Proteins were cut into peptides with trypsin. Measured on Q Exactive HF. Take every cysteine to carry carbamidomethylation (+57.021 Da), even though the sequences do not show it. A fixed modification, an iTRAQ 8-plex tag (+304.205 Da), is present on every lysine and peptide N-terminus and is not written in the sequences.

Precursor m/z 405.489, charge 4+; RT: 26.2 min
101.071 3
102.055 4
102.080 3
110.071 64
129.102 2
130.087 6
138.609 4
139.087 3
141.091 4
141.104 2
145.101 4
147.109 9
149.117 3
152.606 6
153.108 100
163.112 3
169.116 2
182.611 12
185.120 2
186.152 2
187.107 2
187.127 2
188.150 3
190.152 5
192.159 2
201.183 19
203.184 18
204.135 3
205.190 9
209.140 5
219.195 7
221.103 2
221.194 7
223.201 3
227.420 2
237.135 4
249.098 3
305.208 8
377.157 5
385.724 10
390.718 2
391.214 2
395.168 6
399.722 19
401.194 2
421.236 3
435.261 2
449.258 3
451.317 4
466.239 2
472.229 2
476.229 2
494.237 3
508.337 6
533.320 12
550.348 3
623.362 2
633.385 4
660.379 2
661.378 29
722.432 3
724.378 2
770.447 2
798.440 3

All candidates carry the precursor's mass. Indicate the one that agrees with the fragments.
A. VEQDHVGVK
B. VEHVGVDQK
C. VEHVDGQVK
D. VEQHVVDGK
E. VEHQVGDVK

D fits best. b and y ion matches: 3 for A, 2 for B, 2 for C, 9 for D and 6 for E.

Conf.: 0.99
Matched peaks: 101.071: Imm-Q, 102.055: Imm-E, 110.071: Imm-H, 377.157: internal EQH-H2O, 390.718: b4-H2O^2, 391.214: b4-NH3^2, 395.168: internal EQH, 399.722: b4^2, 449.258: b5^2, 451.317: y1, 494.237: internal EQHV, 508.337: y2, 533.320: b2, 623.362: y3, 633.385: a3, 661.378: b3, 722.432: y4, 770.447: a4, 798.440: b4